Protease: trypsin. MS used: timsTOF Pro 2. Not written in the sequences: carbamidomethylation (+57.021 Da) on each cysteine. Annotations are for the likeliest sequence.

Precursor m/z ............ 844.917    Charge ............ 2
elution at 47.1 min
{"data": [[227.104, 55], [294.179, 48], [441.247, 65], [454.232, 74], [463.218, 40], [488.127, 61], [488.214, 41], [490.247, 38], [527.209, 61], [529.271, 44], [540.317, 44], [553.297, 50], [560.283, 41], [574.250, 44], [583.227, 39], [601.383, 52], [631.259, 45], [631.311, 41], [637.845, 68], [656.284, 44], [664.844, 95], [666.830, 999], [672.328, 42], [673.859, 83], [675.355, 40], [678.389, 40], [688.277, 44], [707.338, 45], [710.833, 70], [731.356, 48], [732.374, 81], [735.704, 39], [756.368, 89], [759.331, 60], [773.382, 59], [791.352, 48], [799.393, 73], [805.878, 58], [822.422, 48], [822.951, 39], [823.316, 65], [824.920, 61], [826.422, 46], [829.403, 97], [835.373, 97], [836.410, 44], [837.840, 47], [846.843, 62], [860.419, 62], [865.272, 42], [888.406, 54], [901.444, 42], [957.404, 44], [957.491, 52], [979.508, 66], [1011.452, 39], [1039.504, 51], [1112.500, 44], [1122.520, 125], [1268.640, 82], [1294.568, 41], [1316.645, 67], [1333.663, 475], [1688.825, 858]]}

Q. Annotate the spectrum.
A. 666.830 = y12^2+ | 1688.825 = parent | 1122.520 = y10 | 829.403 = b8 | 732.374 = y7 | 454.232 = b5 | 860.419 = y8 | 731.356 = y13^2+ | 836.410 = parent-17^2+ | 560.283 = y5 | 631.311 = y6

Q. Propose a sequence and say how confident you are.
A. GGLEPIN(+0.98)FQTAADQAR
How sure: 0.95

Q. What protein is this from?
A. Ovalbumin (SERPINB14, P01012, Gallus gallus), residues 128 to 143.

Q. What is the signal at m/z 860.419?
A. The ion y8 accounts for m/z 860.419: the last 8 residues (QTAADQAR), charge 1+.

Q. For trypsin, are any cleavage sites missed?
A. It has none.